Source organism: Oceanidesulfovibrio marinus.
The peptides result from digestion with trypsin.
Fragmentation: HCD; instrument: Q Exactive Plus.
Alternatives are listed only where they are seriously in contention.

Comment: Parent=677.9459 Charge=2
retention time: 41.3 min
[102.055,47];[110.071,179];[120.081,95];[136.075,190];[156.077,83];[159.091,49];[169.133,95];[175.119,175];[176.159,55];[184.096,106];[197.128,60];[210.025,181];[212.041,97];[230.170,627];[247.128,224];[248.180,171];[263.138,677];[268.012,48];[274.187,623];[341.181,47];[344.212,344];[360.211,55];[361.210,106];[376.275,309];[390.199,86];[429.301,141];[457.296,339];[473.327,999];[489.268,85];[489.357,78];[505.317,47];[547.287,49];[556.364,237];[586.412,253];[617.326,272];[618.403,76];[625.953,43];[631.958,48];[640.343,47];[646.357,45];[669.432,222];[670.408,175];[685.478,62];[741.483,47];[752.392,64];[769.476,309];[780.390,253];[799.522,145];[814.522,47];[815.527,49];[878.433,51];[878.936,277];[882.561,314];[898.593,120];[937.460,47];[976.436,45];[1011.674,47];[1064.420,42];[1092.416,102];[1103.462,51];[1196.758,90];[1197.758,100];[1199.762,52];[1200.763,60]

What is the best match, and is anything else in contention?
[TMT6plex]-NIVNVLPK[TMT6plex]
Certainty: near certain
Close rivals: none close

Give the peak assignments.
376.275 -> y1+ +K[TMT6plex] | 473.327 -> y2+ +P | 586.412 -> y3+ +L | 685.478 -> y4+ +V | 799.522 -> y5+ +N | 898.593 -> y6+ +V | 1011.674 -> y7+ +I | 344.212 -> b1+ +[TMT6plex]-N | 457.296 -> b2+ +I | 556.364 -> b3+ +V | 670.408 -> b4+ +N | 769.476 -> b5+ +V | 882.561 -> b6+ +L | 429.301 -> a2+ | 741.483 -> a5+ | 669.432 -> prec-NH3++ | 230.170 -> intact tag